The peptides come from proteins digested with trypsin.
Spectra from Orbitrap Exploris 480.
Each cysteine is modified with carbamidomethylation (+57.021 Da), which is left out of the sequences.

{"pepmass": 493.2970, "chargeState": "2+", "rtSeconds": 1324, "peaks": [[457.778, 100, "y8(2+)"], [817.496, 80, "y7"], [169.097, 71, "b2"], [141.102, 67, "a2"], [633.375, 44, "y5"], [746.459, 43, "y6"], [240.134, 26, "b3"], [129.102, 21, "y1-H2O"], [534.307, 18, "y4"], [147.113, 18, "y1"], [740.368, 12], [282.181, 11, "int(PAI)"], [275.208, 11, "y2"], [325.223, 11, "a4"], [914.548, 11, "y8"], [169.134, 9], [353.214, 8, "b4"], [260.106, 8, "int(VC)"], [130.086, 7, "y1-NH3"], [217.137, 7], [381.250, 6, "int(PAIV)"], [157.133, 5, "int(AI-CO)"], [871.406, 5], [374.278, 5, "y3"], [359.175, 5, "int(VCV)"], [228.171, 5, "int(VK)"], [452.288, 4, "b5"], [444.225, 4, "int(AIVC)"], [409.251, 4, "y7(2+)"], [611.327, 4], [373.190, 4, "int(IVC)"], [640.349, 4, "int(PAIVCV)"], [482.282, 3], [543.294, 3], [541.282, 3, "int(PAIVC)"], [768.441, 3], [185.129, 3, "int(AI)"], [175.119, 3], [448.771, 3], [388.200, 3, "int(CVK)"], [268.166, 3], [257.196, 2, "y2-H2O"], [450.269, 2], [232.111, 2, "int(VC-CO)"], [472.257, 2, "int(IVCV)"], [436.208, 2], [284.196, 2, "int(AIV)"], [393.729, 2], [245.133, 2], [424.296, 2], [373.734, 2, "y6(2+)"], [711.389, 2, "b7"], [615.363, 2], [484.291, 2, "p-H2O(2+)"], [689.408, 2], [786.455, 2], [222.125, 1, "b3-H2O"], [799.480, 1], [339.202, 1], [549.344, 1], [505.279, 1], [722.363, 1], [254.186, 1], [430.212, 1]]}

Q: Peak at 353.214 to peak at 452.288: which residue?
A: The step is 99.074; valine (V) has residue mass 99.068 and matches it.

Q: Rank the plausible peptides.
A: APAIVCVKK
Confidence: 99%